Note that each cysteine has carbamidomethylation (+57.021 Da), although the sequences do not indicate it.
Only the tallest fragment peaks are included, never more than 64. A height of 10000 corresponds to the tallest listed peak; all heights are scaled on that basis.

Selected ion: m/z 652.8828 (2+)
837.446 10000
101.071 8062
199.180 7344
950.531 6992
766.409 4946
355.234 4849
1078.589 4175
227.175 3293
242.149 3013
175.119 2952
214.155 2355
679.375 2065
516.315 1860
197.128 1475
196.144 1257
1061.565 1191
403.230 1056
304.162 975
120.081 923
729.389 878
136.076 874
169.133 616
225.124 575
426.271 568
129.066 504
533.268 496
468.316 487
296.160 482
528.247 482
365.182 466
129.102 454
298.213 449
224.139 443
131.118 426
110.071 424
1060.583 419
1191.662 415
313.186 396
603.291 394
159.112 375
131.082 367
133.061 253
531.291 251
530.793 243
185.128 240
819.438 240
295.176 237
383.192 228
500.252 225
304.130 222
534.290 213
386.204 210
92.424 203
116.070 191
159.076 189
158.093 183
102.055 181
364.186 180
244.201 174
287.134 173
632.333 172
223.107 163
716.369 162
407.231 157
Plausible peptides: {"LLQIASYLVER": "confident, 99%"}
Elemental formula: C60H101N15O17; Error: +0.8 ppm; Bond coverage: 10 of 10; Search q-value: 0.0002; Protein: 4-hydroxy-3-methylbut-2-enyl diphosphate reductase (ispH, P65185); Residues: 165-175; Measured neutral mass: 1303.751 Da; Residues the ladder does not order: none
Peak annotations:
101.071 → imm(Q)
102.055 → imm(E)
131.082 → int. AS-28
136.076 → imm(Y)
158.093 → y1-17
159.076 → int. AS
175.119 → y1
185.128 → int. IA
199.180 → a2
214.155 → int. LQ-28
227.175 → b2
242.149 → int. LQ
287.134 → y2-17
304.162 → y2
313.186 → int. QIA
355.234 → b3
364.186 → int. SYL
386.204 → y3-17
403.230 → y3
426.271 → int. LQIA
468.316 → b4
516.315 → y4
530.793 → y9-18^2+
531.291 → y9-18^2+ M+1
679.375 → y5
766.409 → y6
819.438 → y7-18
837.446 → y7
950.531 → y8
1060.583 → y9-18
1061.565 → y9-17
1078.589 → y9
1191.662 → y10
Further peaks fit a co-eluting peptide: RM(+15.99)ALDLLGDENKIEFIPVEASAR [z=4] - y5 533.268, b5 603.291, y6 632.333, b6 716.369, y7 729.389

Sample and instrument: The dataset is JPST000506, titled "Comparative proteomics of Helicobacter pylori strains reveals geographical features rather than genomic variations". Sample conditions: organism: Helicobacter pylori. The digestion used trypsin.